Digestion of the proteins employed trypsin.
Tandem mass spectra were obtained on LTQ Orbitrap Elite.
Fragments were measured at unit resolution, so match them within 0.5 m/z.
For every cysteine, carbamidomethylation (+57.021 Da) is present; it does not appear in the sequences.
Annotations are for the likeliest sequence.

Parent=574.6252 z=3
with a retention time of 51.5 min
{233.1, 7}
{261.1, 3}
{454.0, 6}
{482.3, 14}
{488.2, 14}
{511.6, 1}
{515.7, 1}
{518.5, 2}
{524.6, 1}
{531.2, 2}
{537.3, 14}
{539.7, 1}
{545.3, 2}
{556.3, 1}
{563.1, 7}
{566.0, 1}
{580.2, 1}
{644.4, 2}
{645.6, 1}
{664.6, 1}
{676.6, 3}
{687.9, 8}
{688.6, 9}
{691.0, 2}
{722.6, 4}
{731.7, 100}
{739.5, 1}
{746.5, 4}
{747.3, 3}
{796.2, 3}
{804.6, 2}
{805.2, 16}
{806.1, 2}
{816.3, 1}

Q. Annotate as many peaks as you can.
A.
y12²⁺ 731.7
y13²⁺ 805.2
y12³⁺ 488.2
y13³⁺ 537.3
y12-H2O³⁺ or y12-NH3³⁺ 482.3
y11²⁺ 687.9
a2 233.1
y7²⁺ 454.0
b2 261.1
y10²⁺ 644.4

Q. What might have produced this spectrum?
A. IFSSEHDIFRESVR
Match probability: 99%

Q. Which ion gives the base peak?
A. mz=731.7; ion=y12²⁺; description=the last 12 residues (SSEHDIFRESVR), charge 2+

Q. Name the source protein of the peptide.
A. Long-chain specific acyl-CoA dehydrogenase, mitochondrial (Acadl, P51174), residues 52 to 65.

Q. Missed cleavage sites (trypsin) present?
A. 1, C-terminal to R10.